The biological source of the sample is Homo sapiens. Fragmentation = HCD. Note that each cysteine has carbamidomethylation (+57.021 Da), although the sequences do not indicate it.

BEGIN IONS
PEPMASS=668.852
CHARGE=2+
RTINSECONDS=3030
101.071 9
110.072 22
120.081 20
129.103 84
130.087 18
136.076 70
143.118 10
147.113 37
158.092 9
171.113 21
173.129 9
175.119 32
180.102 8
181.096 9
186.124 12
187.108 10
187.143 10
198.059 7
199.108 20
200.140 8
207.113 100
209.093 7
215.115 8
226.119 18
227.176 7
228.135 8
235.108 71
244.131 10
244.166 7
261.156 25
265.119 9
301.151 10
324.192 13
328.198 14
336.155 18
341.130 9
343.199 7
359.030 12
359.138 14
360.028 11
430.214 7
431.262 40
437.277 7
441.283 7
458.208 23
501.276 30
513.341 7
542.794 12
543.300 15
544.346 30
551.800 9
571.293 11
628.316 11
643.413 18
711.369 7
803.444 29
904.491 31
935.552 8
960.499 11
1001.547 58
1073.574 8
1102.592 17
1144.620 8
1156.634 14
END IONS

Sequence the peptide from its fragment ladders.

The 2+ precursor ion, m/z 668.852, has neutral mass 1335.689 Da.

y series, read from the C-terminus, starting from water plus a proton (19.018):
y1 147.113: +128.095 = K
y2 261.156: +114.043 = N
y4 431.262: +170.106 = a gap that may be A + V, or G + L/I (this step gives no order)
y5 544.346: +113.084 = L/I
y6 643.413: +99.067 = V
y7 803.444: +160.031 = C(+57.02)
y8 904.491: +101.047 = T
y9 1001.547: +97.056 = P
y10 1102.592: +101.045 = T
MH+ - last y ion: 234.10 = a gap that may be A + Y, or F + S, or H + P (this step gives no order)

In the b series, reading runs from the N-terminus and begins at a proton (1.007):
b2 235.108: +234.101 = a gap that may be A + Y, or F + S, or H + P (this step gives no order)
b3 336.155: +101.047 = T

These singly charged ions give only part of the sequence: <gap 234.101>TPTCVL<gap 170.106>NK. Leu and Ile weigh the same, so both are written L.

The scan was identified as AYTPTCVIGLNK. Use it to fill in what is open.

234.101 Da is AY, whose residues add up to 234.100.
170.106 Da is GL, whose residues add up to 170.106.
Whole peptide: calculated 1335.686 Da, measured 1335.689.

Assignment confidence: 0.99
Peak assignments: 129.10 -> y1-H2O | 130.09 -> y1-NH3 | 136.08 -> Y immonium | 143.12 -> internal IG-CO | 147.11 -> y1 | 171.11 -> internal IG | 181.10 -> internal TP-H2O | 199.11 -> internal TP | 200.14 -> internal LN-CO | 207.11 -> a2 | 228.14 -> internal LN | 235.11 -> b2 | 244.13 -> y2-NH3 | 261.16 -> y2 | 265.12 -> internal YT | 336.16 -> b3 | 341.13 -> internal PTC-H2O | 359.14 -> internal PTC | 430.21 -> internal CVIG | 431.26 -> y4 | 458.21 -> internal PTCV | 501.28 -> y9 2+ | 542.79 -> y10-H2O 2+ | 543.30 -> y10-H2O 2+ M+1 | 544.35 -> y5 | 551.80 -> y10 2+ | 571.29 -> internal PTCVI | 628.32 -> internal PTCVIG | 643.41 -> y6 | 803.44 -> y7 | 904.49 -> y8 | 1001.55 -> y9 | 1102.59 -> y10